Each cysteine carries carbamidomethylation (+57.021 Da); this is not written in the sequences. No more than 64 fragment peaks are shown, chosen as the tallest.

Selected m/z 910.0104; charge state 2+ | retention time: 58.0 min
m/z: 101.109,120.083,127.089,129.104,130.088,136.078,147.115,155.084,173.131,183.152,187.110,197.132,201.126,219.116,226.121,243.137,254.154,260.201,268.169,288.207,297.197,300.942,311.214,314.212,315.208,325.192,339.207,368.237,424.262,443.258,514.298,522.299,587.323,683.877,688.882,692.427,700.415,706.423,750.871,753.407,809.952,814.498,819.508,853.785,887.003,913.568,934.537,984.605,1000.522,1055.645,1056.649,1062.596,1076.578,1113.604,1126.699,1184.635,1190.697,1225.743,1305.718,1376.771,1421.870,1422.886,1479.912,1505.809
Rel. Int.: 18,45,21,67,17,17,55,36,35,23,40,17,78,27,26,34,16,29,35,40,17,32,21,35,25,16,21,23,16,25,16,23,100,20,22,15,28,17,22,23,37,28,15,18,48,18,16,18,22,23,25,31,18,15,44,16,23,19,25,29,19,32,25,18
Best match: SLLEADKQDLALS[Formyl]FLK
Probability: 0.90
Mods: formylation on S13 | Calculated mass: 1817.9775 Da | Precursor mass error: +15.8 ppm | Bond coverage: 13 of 15 | Taxon: Brochothrix thermosphacta
Assigned peaks: 147.12 [y1], 260.20 [y2], 522.30 [y4], 706.42 [y6], 819.51 [y7], 934.54 [y8], 1062.60 [y9], 1190.70 [y10], 1305.72 [y11], 1376.77 [y12], 688.88 [y12 2+], 1505.81 [y13], 753.41 [y13 2+], 809.95 [y14 2+], 201.13 [b2], 314.21 [b3], 443.26 [b4], 514.30 [b5], 1113.60 [b10], 1184.64 [b11], 129.10 [y1-H2O], 130.09 [y1-NH3], 173.13 [a2], 101.11 [Imm-K], 120.08 [Imm-F]

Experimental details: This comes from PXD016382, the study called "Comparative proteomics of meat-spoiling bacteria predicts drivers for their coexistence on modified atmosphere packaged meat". Sample conditions: material: bacterial cells; medium: meat simulation medium; time: exponential growth phase. The enzyme used for digestion was trypsin. MS/MS on Q Exactive HF-X, fragmentation by HCD.